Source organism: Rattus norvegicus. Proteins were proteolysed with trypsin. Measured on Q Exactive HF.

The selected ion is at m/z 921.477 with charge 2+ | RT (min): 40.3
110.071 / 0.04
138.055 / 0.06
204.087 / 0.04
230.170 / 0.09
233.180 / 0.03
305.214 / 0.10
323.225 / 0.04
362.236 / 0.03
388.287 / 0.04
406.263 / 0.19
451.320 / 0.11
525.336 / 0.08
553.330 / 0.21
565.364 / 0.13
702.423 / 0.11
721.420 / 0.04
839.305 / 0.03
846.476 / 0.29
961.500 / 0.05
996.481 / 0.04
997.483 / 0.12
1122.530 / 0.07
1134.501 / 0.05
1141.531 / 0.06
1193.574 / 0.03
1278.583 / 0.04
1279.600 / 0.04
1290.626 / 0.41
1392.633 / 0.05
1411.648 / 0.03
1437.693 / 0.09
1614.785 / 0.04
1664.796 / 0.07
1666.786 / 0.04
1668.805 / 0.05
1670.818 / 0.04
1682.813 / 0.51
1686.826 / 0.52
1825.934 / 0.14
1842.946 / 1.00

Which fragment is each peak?
| m/z | ion |
|---|---|
| 451.320 | y1 +K[TMTpro] |
| 565.364 | y2 +N |
| 702.423 | y3 +H |
| 846.476 | y5 +GS |
| 961.500 | y6 +D |
| 406.263 | b1 +[TMTpro]-T |
| 553.330 | b2 +F |
| 721.420 | b4 +PA |
| 996.481 | b6 +C[Carbamidomethyl]D |
| 1122.530 | b8-H2O |
| 525.336 | a2 |
| 110.071 | Imm-H |
| 305.214 | cleaved tag |

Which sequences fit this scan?
[TMTpro]-TFPAC[Carbamidomethyl]DGSHNK[TMTpro]
Estimated probability: 99%

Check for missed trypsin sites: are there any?
The peptide contains none.

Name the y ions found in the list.
y1, y2, y3, y5 and y6.

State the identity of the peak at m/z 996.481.
The peak at m/z 996.481 comes from b6, that is, the first 6 residues (TFPACD), charge 1+.